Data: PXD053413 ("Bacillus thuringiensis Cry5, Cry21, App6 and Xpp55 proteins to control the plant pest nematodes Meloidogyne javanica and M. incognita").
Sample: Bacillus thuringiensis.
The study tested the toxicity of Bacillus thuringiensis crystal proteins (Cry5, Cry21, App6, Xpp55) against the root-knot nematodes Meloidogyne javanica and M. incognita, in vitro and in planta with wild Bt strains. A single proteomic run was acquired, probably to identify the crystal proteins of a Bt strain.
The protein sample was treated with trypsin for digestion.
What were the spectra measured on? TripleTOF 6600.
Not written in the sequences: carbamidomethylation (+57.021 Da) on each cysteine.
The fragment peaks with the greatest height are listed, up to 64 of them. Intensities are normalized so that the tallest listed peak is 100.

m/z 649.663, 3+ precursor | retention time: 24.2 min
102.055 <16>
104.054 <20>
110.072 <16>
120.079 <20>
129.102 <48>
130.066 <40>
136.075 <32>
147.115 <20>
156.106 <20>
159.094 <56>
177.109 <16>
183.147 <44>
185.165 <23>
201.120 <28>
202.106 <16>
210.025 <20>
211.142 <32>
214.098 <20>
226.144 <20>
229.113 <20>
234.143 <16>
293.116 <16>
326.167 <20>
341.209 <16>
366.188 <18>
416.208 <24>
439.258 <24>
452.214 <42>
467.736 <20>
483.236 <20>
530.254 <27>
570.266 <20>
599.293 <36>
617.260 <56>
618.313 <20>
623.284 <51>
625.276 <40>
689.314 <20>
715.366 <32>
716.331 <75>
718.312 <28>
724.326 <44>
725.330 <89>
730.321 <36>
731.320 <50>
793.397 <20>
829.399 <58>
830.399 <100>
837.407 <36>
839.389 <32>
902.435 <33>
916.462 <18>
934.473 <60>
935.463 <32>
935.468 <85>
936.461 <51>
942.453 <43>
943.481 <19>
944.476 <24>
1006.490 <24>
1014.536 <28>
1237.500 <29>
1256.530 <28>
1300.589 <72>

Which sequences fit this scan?
IPLDCMVIAPLTGNSMSK, probability 0.99

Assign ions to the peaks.
104.05 (M immonium), 129.10 (y1-H2O), 147.12 (y1), 183.15 (a2), 211.14 (b2), 234.14 (y2), 439.26 (b4), 452.21 (y4), 467.74 (y9²⁺), 599.29 (b5), 623.28 (y6), 724.33 (y7), 730.32 (b6), 829.40 (b7), 837.41 (y8), 916.46 (y9-H2O), 934.47 (y9)

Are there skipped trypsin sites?
No site was missed.